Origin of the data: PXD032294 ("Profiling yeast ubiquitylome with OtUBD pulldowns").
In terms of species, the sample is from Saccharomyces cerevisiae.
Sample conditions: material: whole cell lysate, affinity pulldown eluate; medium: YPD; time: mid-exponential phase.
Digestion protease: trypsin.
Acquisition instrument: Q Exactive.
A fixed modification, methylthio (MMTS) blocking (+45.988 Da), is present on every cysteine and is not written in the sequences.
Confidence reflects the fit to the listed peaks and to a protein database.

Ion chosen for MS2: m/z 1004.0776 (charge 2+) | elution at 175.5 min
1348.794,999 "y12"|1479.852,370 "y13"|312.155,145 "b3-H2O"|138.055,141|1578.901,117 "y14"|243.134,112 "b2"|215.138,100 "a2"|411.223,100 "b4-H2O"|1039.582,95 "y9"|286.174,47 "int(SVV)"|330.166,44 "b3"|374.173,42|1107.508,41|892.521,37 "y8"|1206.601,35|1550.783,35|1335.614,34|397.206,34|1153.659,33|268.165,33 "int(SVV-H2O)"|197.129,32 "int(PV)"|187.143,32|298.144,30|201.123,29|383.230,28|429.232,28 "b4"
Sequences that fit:
  LESVVMPVIFTALALFTR [probable]
Modified residues: none
Molecular formula: C95H155N21O24S
Intensity explained: 81%
Bond coverage: 7 of 17
Protein match: Dolichyl-phosphate-mannose--protein mannosyltransferase 2 (PMT2, P31382)
Protein's organism: Saccharomyces cerevisiae
Precursor neutral mass: 2006.141 Da
Residues the ladder does not order: L1-E2, P7-I9, T11-R18